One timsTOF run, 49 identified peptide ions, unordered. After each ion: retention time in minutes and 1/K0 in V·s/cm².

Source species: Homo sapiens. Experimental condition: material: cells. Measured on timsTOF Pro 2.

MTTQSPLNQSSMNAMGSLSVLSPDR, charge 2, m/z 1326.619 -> 1/K0 1.322, RT 96.4 min
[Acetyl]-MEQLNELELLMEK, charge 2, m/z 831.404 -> 1/K0 1.059, RT 115.4 min
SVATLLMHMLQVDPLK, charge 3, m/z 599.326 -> 1/K0 0.844, RT 113.7 min
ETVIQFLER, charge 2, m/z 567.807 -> 1/K0 0.856, RT 91.0 min
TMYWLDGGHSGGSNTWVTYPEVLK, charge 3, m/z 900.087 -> 1/K0 0.977, RT 98.9 min
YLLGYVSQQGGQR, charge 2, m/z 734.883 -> 1/K0 0.962, RT 66.2 min
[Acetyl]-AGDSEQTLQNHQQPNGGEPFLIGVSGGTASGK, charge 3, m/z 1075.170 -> 1/K0 1.084, RT 86.7 min
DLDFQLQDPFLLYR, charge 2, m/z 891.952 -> 1/K0 1.064, RT 111.8 min
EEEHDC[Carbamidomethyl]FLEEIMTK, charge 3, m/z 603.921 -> 1/K0 0.792, RT 88.7 min
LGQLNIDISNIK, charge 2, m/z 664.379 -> 1/K0 0.947, RT 85.9 min
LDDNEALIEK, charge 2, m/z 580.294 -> 1/K0 0.866, RT 51.9 min
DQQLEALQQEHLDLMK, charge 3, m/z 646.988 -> 1/K0 0.883, RT 82.8 min
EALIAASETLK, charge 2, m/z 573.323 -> 1/K0 0.883, RT 62.5 min
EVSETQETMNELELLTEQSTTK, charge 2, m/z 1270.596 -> 1/K0 1.265, RT 99.7 min
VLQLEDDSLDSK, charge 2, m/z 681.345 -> 1/K0 0.959, RT 64.9 min
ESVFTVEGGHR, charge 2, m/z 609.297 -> 1/K0 0.912, RT 43.3 min
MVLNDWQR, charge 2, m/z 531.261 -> 1/K0 0.847, RT 61.2 min
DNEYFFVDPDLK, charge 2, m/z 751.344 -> 1/K0 0.984, RT 96.1 min
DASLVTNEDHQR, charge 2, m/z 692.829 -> 1/K0 0.957, RT 35.7 min
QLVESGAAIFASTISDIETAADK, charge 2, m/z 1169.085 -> 1/K0 1.274, RT 112.9 min
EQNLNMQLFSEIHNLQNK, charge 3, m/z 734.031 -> 1/K0 0.958, RT 92.5 min
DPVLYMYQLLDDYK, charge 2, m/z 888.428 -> 1/K0 1.101, RT 111.9 min
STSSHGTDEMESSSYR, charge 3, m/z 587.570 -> 1/K0 0.789, RT 34.4 min
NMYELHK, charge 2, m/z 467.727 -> 1/K0 0.765, RT 34.8 min
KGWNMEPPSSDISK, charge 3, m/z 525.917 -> 1/K0 0.748, RT 51.3 min
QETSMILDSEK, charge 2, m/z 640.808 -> 1/K0 0.962, RT 51.4 min
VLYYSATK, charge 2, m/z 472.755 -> 1/K0 0.786, RT 42.9 min
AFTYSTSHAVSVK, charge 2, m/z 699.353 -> 1/K0 0.985, RT 46.5 min
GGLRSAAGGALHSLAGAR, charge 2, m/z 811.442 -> 1/K0 1.038, RT 110.0 min
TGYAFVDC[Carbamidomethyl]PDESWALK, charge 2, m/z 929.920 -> 1/K0 1.091, RT 92.5 min
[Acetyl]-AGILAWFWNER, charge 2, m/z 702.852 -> 1/K0 0.968, RT 119.0 min
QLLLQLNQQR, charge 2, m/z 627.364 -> 1/K0 0.912, RT 68.6 min
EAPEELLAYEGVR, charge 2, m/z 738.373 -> 1/K0 0.984, RT 83.7 min
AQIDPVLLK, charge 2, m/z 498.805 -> 1/K0 0.828, RT 66.3 min
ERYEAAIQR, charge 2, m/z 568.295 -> 1/K0 0.859, RT 34.8 min
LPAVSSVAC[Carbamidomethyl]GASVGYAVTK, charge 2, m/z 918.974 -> 1/K0 1.071, RT 79.1 min
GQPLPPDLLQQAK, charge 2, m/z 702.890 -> 1/K0 0.975, RT 73.4 min
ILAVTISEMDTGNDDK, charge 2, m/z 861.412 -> 1/K0 1.038, RT 79.8 min
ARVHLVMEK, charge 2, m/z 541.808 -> 1/K0 0.854, RT 53.4 min
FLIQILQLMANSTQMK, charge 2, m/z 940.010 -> 1/K0 1.216, RT 115.9 min
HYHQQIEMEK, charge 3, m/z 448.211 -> 1/K0 0.778, RT 13.6 min
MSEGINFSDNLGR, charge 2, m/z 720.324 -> 1/K0 0.940, RT 72.1 min
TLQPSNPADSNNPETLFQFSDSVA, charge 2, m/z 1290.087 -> 1/K0 1.273, RT 104.7 min
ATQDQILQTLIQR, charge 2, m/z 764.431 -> 1/K0 1.002, RT 90.7 min
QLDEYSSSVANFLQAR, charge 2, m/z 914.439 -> 1/K0 1.088, RT 93.5 min
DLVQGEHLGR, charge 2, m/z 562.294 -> 1/K0 0.869, RT 44.5 min
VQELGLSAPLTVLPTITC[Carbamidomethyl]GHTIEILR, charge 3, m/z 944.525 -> 1/K0 1.180, RT 108.0 min
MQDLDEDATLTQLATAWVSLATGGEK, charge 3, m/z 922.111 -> 1/K0 1.105, RT 118.6 min
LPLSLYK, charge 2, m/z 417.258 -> 1/K0 0.758, RT 65.4 min